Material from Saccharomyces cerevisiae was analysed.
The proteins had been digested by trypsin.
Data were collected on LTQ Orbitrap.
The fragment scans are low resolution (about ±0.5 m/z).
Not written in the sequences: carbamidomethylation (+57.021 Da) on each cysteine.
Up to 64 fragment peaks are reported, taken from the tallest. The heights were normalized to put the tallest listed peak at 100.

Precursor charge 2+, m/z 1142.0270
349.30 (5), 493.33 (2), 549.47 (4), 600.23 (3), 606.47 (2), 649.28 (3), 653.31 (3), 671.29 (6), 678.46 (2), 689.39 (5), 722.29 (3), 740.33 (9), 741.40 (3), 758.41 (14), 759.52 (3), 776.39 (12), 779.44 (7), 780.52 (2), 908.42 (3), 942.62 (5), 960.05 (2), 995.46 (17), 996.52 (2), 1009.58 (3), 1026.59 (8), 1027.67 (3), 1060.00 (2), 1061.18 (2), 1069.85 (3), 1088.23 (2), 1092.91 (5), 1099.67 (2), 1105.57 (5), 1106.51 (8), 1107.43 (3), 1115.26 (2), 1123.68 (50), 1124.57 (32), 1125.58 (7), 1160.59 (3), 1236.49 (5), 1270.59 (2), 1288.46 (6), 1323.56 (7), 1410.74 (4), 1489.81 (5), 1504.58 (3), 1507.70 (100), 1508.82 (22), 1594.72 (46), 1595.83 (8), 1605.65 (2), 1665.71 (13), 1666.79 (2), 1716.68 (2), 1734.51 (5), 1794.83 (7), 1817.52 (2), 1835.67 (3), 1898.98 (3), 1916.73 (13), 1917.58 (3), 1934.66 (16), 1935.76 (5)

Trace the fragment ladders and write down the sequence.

The precursor has m/z 1142.0270 and charge 2+, which gives a neutral mass of 2282.039 Da.

The y ladder begins at 19.018 (water plus a proton) and is read from the C-terminus:
y? 349.30: +330.28 = an unassigned stretch
y? 549.47: +200.17 = perhaps A + E, or L/I + S, or T + V (order unknown)
y? 678.46: +128.99 = E
y? 779.44: +100.98 = T
y? 908.42: +128.98 = E
y? 995.46: +87.04 = S
y? 1123.68: +128.22 = K/Q
y? 1236.49: +112.81 = L/I
y? 1323.56: +87.07 = S
y? 1410.74: +87.18 = S
y? 1507.70: +96.96 = P
y? 1594.72: +87.02 = S
y? 1665.71: +70.99 = A
y? 1794.83: +129.12 = E
Step from the last y ion to MH+: 488.22 = an unassigned stretch

b series (read from the N-terminus; start 1.007, a proton):
b? 689.39: +688.38 = an unassigned stretch
b? 776.39: +87.00 = S
b? 1160.59: +384.20 = an unassigned stretch
b? 1288.46: +127.87 = K/Q
b? 1504.58: +216.12 = perhaps D + T, or E + S (order unknown)
b? 1605.65: +101.07 = T
b? 1734.51: +128.86 = E
b? 1835.67: +101.16 = T
b? 1934.66: +98.99 = V
Going from the last b ion to the whole peptide (MH+ minus water): 330.38 = an unassigned stretch

From these steps alone: {488.22}EASPSSL(K/Q)SETETV{330.28}. Each L may be isoleucine.

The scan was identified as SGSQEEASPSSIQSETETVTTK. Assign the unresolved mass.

488.22 Da is SGSQE, whose residues add up to 488.187.
330.28 Da is TTK, whose residues add up to 330.190.
Its calculated mass is 2282.040 Da, and the precursor gives 2282.039.

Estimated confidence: near certain
Ion assignments: 349.30 y3 | 549.47 y5 | 678.46 y6 | 779.44 y7 | 908.42 y8 | 995.46 y9 | 1123.68 y10 | 1236.49 y11 | 1323.56 y12 | 1410.74 y13 | 1507.70 y14 | 1594.72 y15 | 1665.71 y16 | 1794.83 y17 | 1026.59 y19++ | 1069.85 y20++ | 689.39 b7 | 776.39 b8 | 1160.59 b12 | 1288.46 b13 | 1504.58 b15 | 1605.65 b16 | 1734.51 b17 | 1835.67 b18 | 1934.66 b19 | 1105.57 y10-H2O | 1106.51 y10-NH3 | 1489.81 y14-H2O | 600.23 b6-H2O | 671.29 b7-H2O | 758.41 b8-H2O | 1270.59 b13-H2O | 1716.68 b17-H2O | 1817.52 b18-H2O | 1916.73 b19-H2O | 759.52 b8-H2O 13C | 780.52 y7 13C | 996.52 y9 13C | 1107.43 y10-NH3 13C | 1124.57 y10 13C | 1508.82 y14 13C | 1595.83 y15 13C | 1666.79 y16 13C | 1917.58 b19-H2O 13C | 1935.76 b19 13C